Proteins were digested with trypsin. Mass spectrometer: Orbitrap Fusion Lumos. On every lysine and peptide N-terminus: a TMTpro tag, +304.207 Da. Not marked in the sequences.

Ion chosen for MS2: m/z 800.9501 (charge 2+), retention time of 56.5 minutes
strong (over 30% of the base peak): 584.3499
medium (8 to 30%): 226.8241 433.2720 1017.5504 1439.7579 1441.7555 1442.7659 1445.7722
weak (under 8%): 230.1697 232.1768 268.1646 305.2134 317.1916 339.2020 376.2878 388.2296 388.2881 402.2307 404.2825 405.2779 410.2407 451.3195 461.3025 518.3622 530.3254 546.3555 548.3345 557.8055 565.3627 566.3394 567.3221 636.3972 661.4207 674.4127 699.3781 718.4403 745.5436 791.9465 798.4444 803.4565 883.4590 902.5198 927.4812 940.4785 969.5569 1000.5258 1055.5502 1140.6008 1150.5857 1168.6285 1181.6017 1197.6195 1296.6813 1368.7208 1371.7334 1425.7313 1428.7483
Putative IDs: {"QLQEVDPVAAAR": "99%"}
PTMs: only the fixed ones | Chemical formula: C63[13C]7H118N18[15N]2O22 | Precursor mass error: -3.0 ppm | Residues the ladder does not order: P7-V8, A10-R12
Fragment annotation:
317.1916 y3 +AAR
388.2296 y4 +A
584.3499 y6 +PV
699.3781 y7 +D
798.4444 y8 +V
927.4812 y9 +E
1055.5502 y10 +Q
1168.6285 y11 +L
433.2720 b1 +Q
546.3555 b2 +L
674.4127 b3 +Q
803.4565 b4 +E
902.5198 b5 +V
1017.5504 b6 +D
567.3221 y6-NH3
1000.5258 b6-NH3
405.2779 a1
518.3622 a2
791.9465 precursor-H2O^2
268.1646 int PVA
339.2020 int PVAA
410.2407 int PVAAA
305.2134 whole tag